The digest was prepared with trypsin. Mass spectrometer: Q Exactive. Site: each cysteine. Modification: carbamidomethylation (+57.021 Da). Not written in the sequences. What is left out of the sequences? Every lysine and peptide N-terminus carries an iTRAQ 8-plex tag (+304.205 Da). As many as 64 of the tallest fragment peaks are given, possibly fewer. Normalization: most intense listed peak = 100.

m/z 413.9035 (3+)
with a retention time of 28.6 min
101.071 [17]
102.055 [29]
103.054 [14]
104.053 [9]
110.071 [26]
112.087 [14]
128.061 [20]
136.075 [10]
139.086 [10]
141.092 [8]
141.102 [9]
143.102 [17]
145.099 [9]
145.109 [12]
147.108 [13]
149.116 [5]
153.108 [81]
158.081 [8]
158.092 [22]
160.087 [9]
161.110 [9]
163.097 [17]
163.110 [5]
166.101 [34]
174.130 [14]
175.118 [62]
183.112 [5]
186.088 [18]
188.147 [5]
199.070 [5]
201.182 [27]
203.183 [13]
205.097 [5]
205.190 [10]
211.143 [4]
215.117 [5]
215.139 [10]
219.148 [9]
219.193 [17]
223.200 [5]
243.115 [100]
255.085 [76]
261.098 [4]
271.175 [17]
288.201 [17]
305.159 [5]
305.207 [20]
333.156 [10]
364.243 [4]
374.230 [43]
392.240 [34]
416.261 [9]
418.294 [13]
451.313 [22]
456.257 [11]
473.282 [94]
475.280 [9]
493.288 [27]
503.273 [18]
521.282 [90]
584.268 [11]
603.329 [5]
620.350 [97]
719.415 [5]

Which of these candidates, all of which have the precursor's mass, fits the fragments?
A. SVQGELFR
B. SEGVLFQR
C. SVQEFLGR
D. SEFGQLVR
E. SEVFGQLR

E (SEVFGQLR).

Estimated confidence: almost certain
Matched peaks:
m/z 101.07: immonium Q
m/z 102.06: immonium E
m/z 112.09: immonium R-NH3
m/z 158.09: y1-NH3
m/z 175.12: y1
m/z 271.18: y2-NH3
m/z 288.20: y2
m/z 333.16: int FGQ
m/z 364.24: a1
m/z 392.24: b1
m/z 416.26: y3
m/z 456.26: y4-NH3
m/z 473.28: y4
m/z 493.29: a2
m/z 503.27: b2-H2O
m/z 521.28: b2
m/z 603.33: y5-NH3
m/z 620.35: b3
m/z 719.42: y6